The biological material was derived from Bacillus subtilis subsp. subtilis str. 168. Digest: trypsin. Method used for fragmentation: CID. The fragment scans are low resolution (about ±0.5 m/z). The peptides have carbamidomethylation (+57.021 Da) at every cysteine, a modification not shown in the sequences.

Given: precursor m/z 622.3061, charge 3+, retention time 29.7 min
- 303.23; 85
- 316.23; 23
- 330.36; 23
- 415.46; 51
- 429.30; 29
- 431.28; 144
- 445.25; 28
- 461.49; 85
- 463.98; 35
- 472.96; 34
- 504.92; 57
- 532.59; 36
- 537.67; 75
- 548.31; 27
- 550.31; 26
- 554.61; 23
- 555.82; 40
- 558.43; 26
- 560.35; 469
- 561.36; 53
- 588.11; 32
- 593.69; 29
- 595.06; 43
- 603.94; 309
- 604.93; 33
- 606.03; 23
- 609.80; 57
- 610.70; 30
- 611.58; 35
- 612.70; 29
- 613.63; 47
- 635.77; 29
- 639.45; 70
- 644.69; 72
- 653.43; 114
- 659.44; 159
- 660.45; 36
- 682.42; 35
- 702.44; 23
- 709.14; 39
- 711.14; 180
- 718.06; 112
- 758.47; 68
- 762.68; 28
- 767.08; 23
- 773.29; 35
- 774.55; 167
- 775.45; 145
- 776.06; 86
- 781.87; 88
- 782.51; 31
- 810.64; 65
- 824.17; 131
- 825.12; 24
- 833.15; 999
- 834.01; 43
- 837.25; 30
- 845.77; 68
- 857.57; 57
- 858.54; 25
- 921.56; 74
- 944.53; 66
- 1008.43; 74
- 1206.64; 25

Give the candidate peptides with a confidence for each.
SLDEGQKVSFDVEQGAR
Probability correct: 0.99
Competing matches: nothing close

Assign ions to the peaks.
m/z 303.23: y3
m/z 431.28: y4
m/z 560.35: y5
m/z 659.44: y6
m/z 774.55: y7
m/z 921.56: y8
m/z 461.49: y8++
m/z 504.92: y9++
m/z 682.42: y12++
m/z 711.14: y13++
m/z 833.15: y15++
m/z 316.23: b3
m/z 445.25: b4
m/z 758.47: b7
m/z 857.57: b8
m/z 429.30: b8++
m/z 944.53: b9
m/z 472.96: b9++
m/z 1206.64: b11
m/z 603.94: b11++
m/z 653.43: b12++
m/z 718.06: b13++
m/z 781.87: b14++
m/z 810.64: b15++
m/z 824.17: y15-H2O++
m/z 561.36: y5 isotope
m/z 660.45: y6 isotope
m/z 858.54: b8 isotope